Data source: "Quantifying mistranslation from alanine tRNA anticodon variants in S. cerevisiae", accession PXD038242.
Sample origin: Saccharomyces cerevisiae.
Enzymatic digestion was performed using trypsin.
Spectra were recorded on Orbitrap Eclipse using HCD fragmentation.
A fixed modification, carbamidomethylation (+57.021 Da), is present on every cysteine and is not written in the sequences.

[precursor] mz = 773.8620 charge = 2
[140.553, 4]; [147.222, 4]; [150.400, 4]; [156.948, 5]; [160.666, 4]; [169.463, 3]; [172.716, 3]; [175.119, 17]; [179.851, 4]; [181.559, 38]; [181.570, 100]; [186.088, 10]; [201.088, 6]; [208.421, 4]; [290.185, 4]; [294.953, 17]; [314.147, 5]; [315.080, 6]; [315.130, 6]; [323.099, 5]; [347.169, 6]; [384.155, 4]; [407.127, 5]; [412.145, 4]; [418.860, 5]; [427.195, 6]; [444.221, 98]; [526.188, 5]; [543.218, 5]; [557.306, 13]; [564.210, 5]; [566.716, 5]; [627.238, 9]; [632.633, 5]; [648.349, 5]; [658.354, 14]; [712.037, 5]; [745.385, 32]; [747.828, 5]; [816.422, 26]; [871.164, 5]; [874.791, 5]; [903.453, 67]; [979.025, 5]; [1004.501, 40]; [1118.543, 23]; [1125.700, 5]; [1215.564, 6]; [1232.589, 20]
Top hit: GGAENNTSASTLPGDR
Confidence: 99%
Error: +4.9 ppm
Share of listed intensity explained: 60%
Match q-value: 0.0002
Peak annotations: 175.119 (y1), 347.169 (y3), 444.221 (y4), 557.306 (y5), 658.354 (y6), 745.385 (y7), 816.422 (y8), 903.453 (y9), 1004.501 (y10), 1118.543 (y11), 1232.589 (y12), 186.088 (b3), 315.130 (b4), 543.218 (b6), 427.195 (y4-17), 1215.564 (y12-17), 412.145 (b5-17), 526.188 (b6-17), 627.238 (b7-17), 201.088 (internal AE)